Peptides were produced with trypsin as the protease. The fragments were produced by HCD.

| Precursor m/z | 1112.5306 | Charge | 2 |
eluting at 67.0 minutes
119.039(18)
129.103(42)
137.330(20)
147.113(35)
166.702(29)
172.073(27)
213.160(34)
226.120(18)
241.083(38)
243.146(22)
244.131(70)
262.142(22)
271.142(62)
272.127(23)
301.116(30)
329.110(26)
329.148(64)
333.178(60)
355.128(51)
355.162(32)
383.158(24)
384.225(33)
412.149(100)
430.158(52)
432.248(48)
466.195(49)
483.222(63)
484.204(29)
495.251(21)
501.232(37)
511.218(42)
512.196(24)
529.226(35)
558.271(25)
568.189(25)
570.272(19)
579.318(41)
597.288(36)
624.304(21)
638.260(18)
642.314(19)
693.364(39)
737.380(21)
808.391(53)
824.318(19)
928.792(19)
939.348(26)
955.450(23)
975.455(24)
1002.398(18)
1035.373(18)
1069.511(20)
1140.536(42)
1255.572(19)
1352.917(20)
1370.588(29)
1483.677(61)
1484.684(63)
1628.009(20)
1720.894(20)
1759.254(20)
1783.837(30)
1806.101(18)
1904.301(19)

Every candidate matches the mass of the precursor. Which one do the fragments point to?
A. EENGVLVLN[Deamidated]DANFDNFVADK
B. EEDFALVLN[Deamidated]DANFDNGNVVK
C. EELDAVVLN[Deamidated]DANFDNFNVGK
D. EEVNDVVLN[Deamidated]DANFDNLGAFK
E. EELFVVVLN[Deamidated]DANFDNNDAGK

Candidate A, EENGVLVLN[Deamidated]DANFDNFVADK. How many b and y ions does each candidate match? 16 for A, 1 for B, 1 for C, 1 for D and 1 for E.

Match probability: 99%
Peaks accounted for: 147.113 = y1, 262.142 = y2, 333.178 = y3, 432.248 = y4, 579.318 = y5, 693.364 = y6, 808.391 = y7, 955.450 = y8, 1069.511 = y9, 1140.536 = y10, 1255.572 = y11, 1370.588 = y12, 1483.677 = y13, 430.158 = b4, 529.226 = b5, 642.314 = b6, 129.103 = y1-H2O, 244.131 = y2-H2O, 241.083 = b2-H2O, 355.128 = b3-H2O, 412.149 = b4-H2O, 511.218 = b5-H2O, 512.196 = b5-NH3, 624.304 = b6-H2O, 501.232 = a5, 172.073 = int NG, 213.160 = int VL, 271.142 = int NGV, 301.116 = int ENG, 384.225 = int NGVL, 1484.684 = y13 isotope